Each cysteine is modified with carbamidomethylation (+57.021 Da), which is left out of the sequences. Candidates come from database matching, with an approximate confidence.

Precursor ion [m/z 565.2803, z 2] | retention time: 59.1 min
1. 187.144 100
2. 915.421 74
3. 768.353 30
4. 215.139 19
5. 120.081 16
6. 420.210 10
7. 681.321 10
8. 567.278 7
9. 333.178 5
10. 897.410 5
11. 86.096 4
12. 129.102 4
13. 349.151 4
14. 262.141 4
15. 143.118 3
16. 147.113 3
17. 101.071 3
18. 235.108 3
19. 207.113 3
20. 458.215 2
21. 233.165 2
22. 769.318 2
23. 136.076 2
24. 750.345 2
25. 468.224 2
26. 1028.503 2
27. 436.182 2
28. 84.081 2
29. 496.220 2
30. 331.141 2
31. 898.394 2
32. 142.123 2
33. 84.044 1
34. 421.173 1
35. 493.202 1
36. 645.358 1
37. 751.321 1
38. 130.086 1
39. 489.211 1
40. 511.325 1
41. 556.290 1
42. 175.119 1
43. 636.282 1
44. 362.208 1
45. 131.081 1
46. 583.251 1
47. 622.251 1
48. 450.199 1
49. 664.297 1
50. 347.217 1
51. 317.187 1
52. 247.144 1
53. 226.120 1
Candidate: TLFSNFSADK
Conf.: 99%
PTMs: none
Elemental formula: C51H76N12O17
Theoretical neutral mass: 1128.5451 Da
Error: +0.8 ppm
Intensity explained: 90%
Backbone bonds with an ion: 9 of 9
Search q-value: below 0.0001
Protein: Uncharacterized protein (KIW84_031725, A0A9D4XRE4)
Protein positions: 74-83
Stretches of unproven order: none
Peak assignments: 84.081 is imm. K-NH3; 86.096 is imm. L/I; 120.081 is imm. F; 129.102 is y1-H2O; 130.086 is y1-NH3; 147.113 is y1; 187.144 is a2; 207.113 is internal FS-CO; 215.139 is b2; 235.108 is internal FS; 262.141 is y2; 331.141 is internal FSN-H2O; 333.178 is y3; 349.151 is internal FSN; 362.208 is b3; 420.210 is y4; 421.173 is internal FSAD; 436.182 is internal SNFS; 458.215 is y8++; 496.220 is internal FSNF; 567.278 is y5; 664.297 is y6-NH3; 681.321 is y6; 750.345 is y7-H2O; 751.321 is y7-NH3; 768.353 is y7; 897.410 is y8-H2O; 898.394 is y8-NH3; 915.421 is y8; 1028.503 is y9

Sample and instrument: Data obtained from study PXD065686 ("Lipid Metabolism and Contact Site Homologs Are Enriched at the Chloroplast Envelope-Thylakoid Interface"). Sample: Lathyrus oleraceus. Digest: trypsin. Acquisition instrument: Orbitrap Eclipse.